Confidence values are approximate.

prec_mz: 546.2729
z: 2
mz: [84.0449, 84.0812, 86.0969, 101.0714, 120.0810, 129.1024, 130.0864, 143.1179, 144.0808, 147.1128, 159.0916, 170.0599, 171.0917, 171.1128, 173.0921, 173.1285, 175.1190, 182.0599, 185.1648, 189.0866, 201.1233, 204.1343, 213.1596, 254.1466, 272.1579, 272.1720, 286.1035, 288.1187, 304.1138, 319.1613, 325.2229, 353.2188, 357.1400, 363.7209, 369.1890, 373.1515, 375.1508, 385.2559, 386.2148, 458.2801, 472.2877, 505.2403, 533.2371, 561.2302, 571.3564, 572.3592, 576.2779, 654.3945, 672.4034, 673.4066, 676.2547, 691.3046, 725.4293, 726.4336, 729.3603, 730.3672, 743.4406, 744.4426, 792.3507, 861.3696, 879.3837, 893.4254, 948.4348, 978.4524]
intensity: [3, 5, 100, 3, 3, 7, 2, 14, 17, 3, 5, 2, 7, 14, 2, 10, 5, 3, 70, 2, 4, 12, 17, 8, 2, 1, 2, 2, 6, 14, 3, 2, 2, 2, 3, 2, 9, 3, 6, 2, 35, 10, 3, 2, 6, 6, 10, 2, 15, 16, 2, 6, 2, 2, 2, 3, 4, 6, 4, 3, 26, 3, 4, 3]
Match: IVSTDAWDGK - 99%
Theoretical neutral mass: 1090.5295 Da | Mass error: +1.6 ppm | Residues the ladder does not order: none
Labelled peaks:
y1	147.1128
y2	204.1343
y3	319.1613
y4	505.2403
y5	576.2779
y6	691.3046
y7	792.3507
y8	879.3837
y9	978.4524
b2	213.1596
y1-18	129.1024
y1-17	130.0864
y8-18	861.3696
a2	185.1648
int(ST)	189.0866
int(STD-18)	286.1035
int(TDA)	288.1187
int(STD)	304.1138
int(DAW)	373.1515
int(STDA)	375.1508
immonium K-17	84.0812
immonium L/I	86.0969
immonium W	159.0916

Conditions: The sample was prepared from Spodoptera frugiperda. Conditions of this sample: extract: in-gel tryptic digest. Digestion: trypsin. Acquisition was done on Q Exactive HF. Charge deconvolution was applied to those fragments whose charge was readable.